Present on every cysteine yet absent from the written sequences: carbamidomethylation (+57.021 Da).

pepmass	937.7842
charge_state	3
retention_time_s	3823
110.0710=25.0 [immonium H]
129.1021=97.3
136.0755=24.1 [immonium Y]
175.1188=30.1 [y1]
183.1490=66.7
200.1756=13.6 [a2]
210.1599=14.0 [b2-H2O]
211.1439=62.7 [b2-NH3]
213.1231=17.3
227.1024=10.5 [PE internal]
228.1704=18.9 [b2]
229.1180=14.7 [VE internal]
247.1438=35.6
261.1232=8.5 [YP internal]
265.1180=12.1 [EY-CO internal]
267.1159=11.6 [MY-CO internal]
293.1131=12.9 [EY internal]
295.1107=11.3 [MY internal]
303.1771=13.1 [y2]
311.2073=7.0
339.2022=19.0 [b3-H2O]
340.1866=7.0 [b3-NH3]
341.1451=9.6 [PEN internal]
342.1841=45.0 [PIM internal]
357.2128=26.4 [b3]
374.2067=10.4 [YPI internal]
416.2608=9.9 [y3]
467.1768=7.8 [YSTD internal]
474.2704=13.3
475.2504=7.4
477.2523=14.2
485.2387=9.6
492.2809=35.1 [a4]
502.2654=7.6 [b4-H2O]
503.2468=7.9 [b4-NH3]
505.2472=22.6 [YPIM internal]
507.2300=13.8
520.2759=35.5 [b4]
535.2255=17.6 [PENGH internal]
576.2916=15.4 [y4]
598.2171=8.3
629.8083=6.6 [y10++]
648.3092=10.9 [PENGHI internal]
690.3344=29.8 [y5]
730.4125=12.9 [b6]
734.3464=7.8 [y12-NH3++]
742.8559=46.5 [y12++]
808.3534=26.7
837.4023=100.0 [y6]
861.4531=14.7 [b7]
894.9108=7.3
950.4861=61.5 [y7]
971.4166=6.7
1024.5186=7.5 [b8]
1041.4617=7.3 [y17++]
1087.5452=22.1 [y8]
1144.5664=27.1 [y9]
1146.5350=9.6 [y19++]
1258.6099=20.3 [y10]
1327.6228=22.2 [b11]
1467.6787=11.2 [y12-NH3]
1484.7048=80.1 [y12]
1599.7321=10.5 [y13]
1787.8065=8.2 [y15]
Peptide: KVEYPIMYSTDPENGHIFNCIQR 0.99
Chemical formula: C124H187N33O38S2
Theoretical neutral mass: 2810.3156 Da
Intensity explained: 76%
Organism: Homo sapiens
Precursor neutral mass: 2810.331 Da

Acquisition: The sample was obtained from Homo sapiens. The sample: clinical group: histologically normal; time: adult; material: rectum; extract: basic reversed-phase peptide fractionation; method: basic reversed-phase fractionation, LTQ Orbitrap Elite; fraction: 17. Fragment ions were generated by HCD.